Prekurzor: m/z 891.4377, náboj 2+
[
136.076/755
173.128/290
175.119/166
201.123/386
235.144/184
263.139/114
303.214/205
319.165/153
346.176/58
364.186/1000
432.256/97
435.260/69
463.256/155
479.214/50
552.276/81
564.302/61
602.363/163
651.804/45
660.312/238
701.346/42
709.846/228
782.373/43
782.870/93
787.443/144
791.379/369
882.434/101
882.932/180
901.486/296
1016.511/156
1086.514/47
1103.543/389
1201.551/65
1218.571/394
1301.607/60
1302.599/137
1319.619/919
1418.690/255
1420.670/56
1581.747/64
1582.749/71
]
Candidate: SLYVTDSDNGQGLEKR [confident]
Monoisotopic mass: 1780.8592 Da | Mass error: +0.9 ppm | Intensity explained: 97% | Species: Akkermansia muciniphila | Observed mass: 1780.861 Da
Annotated peaks:
* 136.08 = Imm-Y
* 173.13 = a2
* 175.12 = y1
* 201.12 = b2
* 235.14 = int YV-CO
* 263.14 = int YV
* 303.21 = y2
* 346.18 = b3-H2O
* 364.19 = b3
* 432.26 = y3
* 435.26 = a4
* 463.26 = b4
* 479.21 = int YVTD
* 552.28 = y10²⁺
* 564.30 = b5
* 602.36 = y5
* 651.80 = y12-NH3²⁺
* 660.31 = y12²⁺
* 709.85 = y13²⁺
* 782.37 = y14-H2O²⁺
* 782.87 = y14-NH3²⁺
* 787.44 = y7
* 791.38 = y14²⁺
* 882.43 = prec-H2O²⁺
* 882.93 = prec-H2O²⁺ iso1
* 901.49 = y8
* 1016.51 = y9
* 1086.51 = y10-NH3
* 1103.54 = y10
* 1201.55 = y11-NH3
* 1218.57 = y11
* 1301.61 = y12-H2O
* 1302.60 = y12-NH3
* 1319.62 = y12
* 1418.69 = y13
* 1581.75 = y14
* 1582.75 = y14 iso1

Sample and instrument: organism=Akkermansia muciniphila ATCC BAA-835. The sample: strain: MucT (ATCC BAA-835); material: cells; medium: basal medium; treatment: vehicle control; time: 21 h. The digest was prepared with trypsin. Precursors were fragmented using HCD; instrument: Orbitrap Exploris 480.